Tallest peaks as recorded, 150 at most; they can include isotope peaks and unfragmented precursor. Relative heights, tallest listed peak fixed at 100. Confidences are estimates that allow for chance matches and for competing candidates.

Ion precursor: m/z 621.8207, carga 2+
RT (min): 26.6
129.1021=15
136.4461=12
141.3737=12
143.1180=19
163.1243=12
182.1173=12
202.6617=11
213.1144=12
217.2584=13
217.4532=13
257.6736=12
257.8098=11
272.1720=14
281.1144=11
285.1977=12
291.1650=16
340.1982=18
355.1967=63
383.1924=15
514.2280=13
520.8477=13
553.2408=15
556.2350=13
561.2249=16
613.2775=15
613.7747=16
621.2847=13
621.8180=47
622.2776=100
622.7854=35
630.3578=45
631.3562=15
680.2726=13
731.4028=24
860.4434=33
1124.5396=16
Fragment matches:
291.1650  y3
630.3578  y6
731.4028  y7
860.4434  y8
383.1924  b4
613.2775  b6
129.1021  y1-H2O
355.1967  a4
621.8180  parent^2
340.1982  internal-PNK
631.3562  y6 iso1
Match: [-17.0265]-QTGIETPNKSGK, 90%
Modifications: cyclisation to pyroglutamate on the N-terminus | Calculated mass: 1241.6252 Da | Matched intensity: 41% | Backbone bonds with an ion: 4 of 11 | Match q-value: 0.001 | Neutral mass: 1241.627 Da

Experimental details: The sample material stems from Homo sapiens. Recorded for this sample: strain: HEK293T; material: cells; extract: in-gel tryptic digest of gel slices. For digestion, trypsin was used. Fragmentation by HCD; spectra measured on Orbitrap Fusion.